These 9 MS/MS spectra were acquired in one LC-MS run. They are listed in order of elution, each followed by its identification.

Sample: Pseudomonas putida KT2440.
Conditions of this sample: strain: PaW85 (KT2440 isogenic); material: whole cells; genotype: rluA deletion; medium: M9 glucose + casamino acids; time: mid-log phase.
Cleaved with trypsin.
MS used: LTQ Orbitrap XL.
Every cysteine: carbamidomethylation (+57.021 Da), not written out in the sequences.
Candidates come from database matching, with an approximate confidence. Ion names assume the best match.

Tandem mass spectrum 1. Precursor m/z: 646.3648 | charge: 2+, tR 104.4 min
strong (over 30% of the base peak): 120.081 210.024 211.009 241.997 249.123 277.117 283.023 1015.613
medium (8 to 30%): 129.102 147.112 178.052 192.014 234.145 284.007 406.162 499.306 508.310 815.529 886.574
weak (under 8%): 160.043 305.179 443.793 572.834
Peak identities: 147.112 = y1 +K; 234.145 = y2 +S; 305.179 = y3 +A; 815.529 = y8; 886.574 = y9 +A; 443.793 = y9 2+; 1015.613 = y10 +E; 508.310 = y10 2+; 572.834 = y11 2+ +E; 277.117 = b2 +FE; 406.162 = b3 +E; 129.102 = y1-H2O; 499.306 = y10-H2O 2+; 249.123 = a2; 120.081 = Imm-F
Call: FEEAGLKIVASK
How sure: 99%
Also possible: none close
Intensity explained: 48%; Cleavages seen: 7 of 11; Organism: Pseudomonas putida; Precursor neutral mass: 1290.715 Da

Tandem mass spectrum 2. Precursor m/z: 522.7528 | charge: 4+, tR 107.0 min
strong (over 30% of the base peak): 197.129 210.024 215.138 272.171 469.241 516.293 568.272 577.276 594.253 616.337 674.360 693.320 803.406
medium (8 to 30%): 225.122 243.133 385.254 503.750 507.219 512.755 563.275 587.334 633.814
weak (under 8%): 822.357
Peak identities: 507.219 = y4; 594.253 = y5 +S; 693.320 = y6 +V; 822.357 = y7 +E; 469.241 = b9 2+; 512.755 = b10 2+ +S; 577.276 = b11 2+ +E; 633.814 = b12 2+ +I; 503.750 = b10-H2O 2+; 568.272 = b11-H2O 2+; 215.138 = internal EI-CO; 225.122 = internal EI-H2O; 243.133 = internal EI
Call: KGGEISHVESEIEVSCEAK
How sure: 90%
Also possible: none close
Intensity explained: 58%; Cleavages seen: 7 of 18; Organism: Pseudomonas putida; Precursor neutral mass: 2086.982 Da

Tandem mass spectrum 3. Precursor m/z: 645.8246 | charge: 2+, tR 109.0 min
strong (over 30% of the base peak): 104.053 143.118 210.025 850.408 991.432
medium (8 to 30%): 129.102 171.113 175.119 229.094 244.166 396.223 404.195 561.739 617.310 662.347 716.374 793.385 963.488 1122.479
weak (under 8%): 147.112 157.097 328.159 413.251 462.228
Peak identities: 175.119 = y1 +R; 462.228 = y4 +ESA; 662.347 = y6 +SI; 793.385 = y7 +M; 850.408 = y8 +G; 963.488 = y9 +L; 157.097 = b2 +VG; 328.159 = b4 +GN; 129.102 = a2; 143.118 = internal LG-CO; 171.113 = internal LG; 229.094 = internal GGN; 104.053 = Imm-M
Call: VGGNLGMSIESAR
How sure: 99%
Also possible: none close
Intensity explained: 61%; Cleavages seen: 7 of 12; Organism: Pseudomonas putida; Precursor neutral mass: 1289.635 Da

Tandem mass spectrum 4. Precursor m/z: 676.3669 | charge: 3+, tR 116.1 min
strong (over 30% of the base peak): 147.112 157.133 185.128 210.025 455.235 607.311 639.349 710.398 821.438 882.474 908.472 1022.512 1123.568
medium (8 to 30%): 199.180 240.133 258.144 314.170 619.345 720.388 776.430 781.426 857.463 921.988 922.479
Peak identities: 147.112 = y1 +K; 455.235 = y4 +HGN; 639.349 = y6 +AI; 710.398 = y7 +A; 781.426 = y8 +A; 882.474 = y9 +T; 857.463 = y16 2+; 921.988 = y17 2+ +E; 185.128 = b2 +LA; 314.170 = b3 +E; 157.133 = a2; 240.133 = internal EK-H2O; 258.144 = internal EK
Call: LAEYLEKQGLTAAAIHGNK
How sure: 90%
Also possible: none close
Intensity explained: 56%; Cleavages seen: 8 of 18; Organism: Pseudomonas putida; Precursor neutral mass: 2026.079 Da

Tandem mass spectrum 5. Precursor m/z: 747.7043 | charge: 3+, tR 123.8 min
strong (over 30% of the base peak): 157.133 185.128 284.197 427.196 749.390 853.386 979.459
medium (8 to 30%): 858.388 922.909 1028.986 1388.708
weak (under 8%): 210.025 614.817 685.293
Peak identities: 685.293 = y6; 853.386 = y8 +PA; 427.196 = y8 2+; 858.388 = y17 2+; 922.909 = y18 2+ +E; 979.459 = y19 2+ +L; 1028.986 = y20 2+ +V; 185.128 = b2 +AL; 284.197 = b3 +V; 1388.708 = b14; 614.817 = b12-H2O 2+; 157.133 = a2
Call: ALVLEYAGRDASAAPACGYASK
How sure: 90%
Also possible: none close
Intensity explained: 79%; Cleavages seen: 6 of 21; Organism: Pseudomonas putida; Precursor neutral mass: 2240.091 Da

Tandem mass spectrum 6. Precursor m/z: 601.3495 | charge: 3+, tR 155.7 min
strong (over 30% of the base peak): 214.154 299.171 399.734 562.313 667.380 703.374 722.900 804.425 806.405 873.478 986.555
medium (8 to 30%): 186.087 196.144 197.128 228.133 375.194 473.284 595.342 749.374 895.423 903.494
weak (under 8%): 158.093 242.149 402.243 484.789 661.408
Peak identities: 402.243 = y4; 473.284 = y5 +A; 703.374 = y7 +TE; 873.478 = y9 +GI; 986.555 = y10 +L; 562.313 = y11 2+ +H; 667.380 = y13 2+ +PL; 242.149 = b2 +QI; 158.093 = y1-NH3; 722.900 = y14-NH3 2+; 661.408 = b6-H2O; 399.734 = b7-H2O 2+; 484.789 = b9-H2O 2+; 214.154 = a2; 595.342 = precursor-H2O 3+; 186.087 = internal AGG; 228.133 = internal VQ; 299.171 = internal AGGL
Call: QIVQPLHLGITEAGGLR
How sure: 99%
Also possible: none close
Intensity explained: 74%; Cleavages seen: 8 of 16; Organism: Pseudomonas putida; Precursor neutral mass: 1801.027 Da

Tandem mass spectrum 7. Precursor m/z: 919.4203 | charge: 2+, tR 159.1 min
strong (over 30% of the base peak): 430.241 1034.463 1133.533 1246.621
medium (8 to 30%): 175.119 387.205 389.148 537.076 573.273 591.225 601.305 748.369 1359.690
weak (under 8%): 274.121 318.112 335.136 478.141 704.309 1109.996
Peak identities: 175.119 = y1 +R; 430.241 = y4 +PAS; 601.305 = y6 +GN; 748.369 = y7 +F; 1034.463 = y10 +DGN; 1133.533 = y11 +V; 1246.621 = y12 +L; 1359.690 = y13 +L; 318.112 = b3 +MAD; 478.141 = b4 +C; 591.225 = b5 +L; 704.309 = b6 +L; 274.121 = internal CL; 387.205 = internal CLL; 389.148 = internal DCL
Call: MADCLLVDGNFGNPASR via the M+1 peak
How sure: 90%
Also possible: none close
Intensity explained: 93%; Cleavages seen: 9 of 16; Precursor neutral mass: 1836.826 Da (M+1 peak)

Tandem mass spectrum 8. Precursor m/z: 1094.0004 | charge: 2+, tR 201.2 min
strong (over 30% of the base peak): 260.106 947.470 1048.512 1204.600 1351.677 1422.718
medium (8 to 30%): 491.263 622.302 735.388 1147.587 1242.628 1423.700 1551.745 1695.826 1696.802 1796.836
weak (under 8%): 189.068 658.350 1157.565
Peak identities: 491.263 = y4; 622.302 = y5 +M; 735.388 = y6 +L; 947.470 = y8 +PD; 1048.512 = y9 +T; 1147.587 = y10 +V; 1204.600 = y11 +G; 1351.677 = y12 +F; 1422.718 = y13 +A; 1551.745 = y14 +E; 1695.826 = y16 +GS; 1796.836 = y17 +T; 189.068 = b2 +MG; 260.106 = b3 +A
Call: MGAMTGSEAFGVTPDLMCIAK
How sure: 99%
Also possible: none close
Intensity explained: 90%; Cleavages seen: 14 of 20; Organism: Pseudomonas putida; Precursor neutral mass: 2185.986 Da

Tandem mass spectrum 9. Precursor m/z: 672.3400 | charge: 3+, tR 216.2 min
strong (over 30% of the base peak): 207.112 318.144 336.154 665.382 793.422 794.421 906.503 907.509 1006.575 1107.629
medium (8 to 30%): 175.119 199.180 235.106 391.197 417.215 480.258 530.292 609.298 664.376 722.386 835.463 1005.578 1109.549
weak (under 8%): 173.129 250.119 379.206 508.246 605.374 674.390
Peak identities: 175.119 = y1 +R; 508.246 = y4 +GFE; 609.298 = y5 +T; 722.386 = y6 +L; 835.463 = y7 +L; 1005.578 = y9 +GI; 391.197 = b3 +NYL; 250.119 = a2
Call: NYLAYQPCGILLTGFER
How sure: 90%
Also possible: none close
Intensity explained: 13%; Cleavages seen: 7 of 16; Organism: Pseudomonas putida; Precursor neutral mass: 2013.998 Da